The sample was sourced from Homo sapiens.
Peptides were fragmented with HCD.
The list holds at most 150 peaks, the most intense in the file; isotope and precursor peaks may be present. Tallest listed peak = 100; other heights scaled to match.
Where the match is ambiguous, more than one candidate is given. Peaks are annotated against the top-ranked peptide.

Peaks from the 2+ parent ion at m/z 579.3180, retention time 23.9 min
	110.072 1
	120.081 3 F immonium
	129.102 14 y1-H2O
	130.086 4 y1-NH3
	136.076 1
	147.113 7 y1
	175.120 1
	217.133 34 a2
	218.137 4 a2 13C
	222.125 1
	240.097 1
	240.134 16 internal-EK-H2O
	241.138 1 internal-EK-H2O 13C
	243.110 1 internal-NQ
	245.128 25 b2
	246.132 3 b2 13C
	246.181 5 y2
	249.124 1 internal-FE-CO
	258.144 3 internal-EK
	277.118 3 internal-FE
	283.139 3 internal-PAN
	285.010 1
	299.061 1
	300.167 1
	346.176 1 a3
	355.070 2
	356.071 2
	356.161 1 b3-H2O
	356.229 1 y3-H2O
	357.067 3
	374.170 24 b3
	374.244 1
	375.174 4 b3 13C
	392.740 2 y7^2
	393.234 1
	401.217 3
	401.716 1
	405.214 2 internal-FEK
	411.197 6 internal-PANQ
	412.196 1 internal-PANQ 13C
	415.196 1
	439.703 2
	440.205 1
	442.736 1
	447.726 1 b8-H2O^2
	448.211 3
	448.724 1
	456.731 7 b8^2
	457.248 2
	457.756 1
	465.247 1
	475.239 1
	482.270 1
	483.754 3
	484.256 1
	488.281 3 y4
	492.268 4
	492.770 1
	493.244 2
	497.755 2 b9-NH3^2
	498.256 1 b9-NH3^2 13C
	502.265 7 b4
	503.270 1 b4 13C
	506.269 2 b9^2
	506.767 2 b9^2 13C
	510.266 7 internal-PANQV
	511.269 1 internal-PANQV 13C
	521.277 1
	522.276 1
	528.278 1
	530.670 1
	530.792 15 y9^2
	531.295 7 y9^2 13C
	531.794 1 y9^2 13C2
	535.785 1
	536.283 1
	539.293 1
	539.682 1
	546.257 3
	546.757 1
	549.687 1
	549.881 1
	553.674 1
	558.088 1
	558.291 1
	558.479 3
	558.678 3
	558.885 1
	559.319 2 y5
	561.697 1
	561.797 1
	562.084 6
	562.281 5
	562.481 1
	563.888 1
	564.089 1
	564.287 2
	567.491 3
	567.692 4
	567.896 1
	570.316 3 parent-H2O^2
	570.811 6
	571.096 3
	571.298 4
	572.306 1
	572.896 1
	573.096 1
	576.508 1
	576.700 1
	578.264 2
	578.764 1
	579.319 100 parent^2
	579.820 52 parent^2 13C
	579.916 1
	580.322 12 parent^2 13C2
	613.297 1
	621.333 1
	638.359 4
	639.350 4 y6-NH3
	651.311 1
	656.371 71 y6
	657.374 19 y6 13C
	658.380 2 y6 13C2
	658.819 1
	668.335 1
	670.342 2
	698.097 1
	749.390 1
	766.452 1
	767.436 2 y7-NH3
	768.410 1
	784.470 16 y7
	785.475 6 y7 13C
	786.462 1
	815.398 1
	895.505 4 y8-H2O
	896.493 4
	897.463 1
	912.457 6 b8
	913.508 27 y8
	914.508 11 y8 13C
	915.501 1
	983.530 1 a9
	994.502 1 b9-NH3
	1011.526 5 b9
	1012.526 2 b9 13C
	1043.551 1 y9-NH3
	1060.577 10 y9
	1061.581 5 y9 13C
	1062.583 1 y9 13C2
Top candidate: PFEKPANQVK
How sure: almost certain
Could also be: none
Calculated mass: 1156.6241 Da
Cleavages seen: 8 of 9
From protein: Cyclin-dependent kinase 14 (CDK14, O94921)
Organism: Homo sapiens
Stretches of unproven order: N7-Q8